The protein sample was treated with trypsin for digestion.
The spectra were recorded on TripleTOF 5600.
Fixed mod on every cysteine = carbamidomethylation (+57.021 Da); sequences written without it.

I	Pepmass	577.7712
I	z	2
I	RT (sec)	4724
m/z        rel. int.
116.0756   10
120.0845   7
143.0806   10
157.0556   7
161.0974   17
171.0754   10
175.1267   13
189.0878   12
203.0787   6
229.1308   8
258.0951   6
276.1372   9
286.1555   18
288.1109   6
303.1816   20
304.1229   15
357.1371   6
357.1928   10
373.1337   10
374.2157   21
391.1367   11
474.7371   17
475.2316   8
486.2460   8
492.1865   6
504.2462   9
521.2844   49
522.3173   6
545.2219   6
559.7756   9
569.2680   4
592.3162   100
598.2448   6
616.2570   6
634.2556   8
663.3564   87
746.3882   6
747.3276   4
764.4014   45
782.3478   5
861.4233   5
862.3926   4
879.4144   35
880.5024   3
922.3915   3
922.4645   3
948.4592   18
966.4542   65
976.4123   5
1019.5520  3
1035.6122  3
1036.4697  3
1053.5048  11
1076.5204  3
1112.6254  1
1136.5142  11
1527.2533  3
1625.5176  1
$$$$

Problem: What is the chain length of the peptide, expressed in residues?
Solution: The peptide has 12 residues.

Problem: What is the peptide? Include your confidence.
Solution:
1. TSSDTAAFAGAR (fairly confident)

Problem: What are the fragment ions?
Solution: 143.08 is int AA; 171.08 is b2-H2O; 189.09 is b2; 229.13 is y2-NH3; 286.16 is y3-NH3; 303.18 is y3; 357.19 is y4-NH3; 373.13 is b4-H2O; 374.22 is y4; 474.74 is y10-H2O 2+; 475.23 is y10-NH3 2+; 492.19 is b5; 521.28 is y5; 545.22 is b6-H2O; 569.27 is precursor-NH3 2+; 592.32 is y6; 616.26 is b7-H2O; 634.26 is b7; 663.36 is y7; 746.39 is y8-H2O; 764.40 is y8; 861.42 is y9-H2O; 862.39 is y9-NH3; 879.41 is y9; 948.46 is y10-H2O; 966.45 is y10; 1036.47 is y11-NH3; 1053.50 is y11

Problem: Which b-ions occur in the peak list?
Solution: b2, b5 and b7.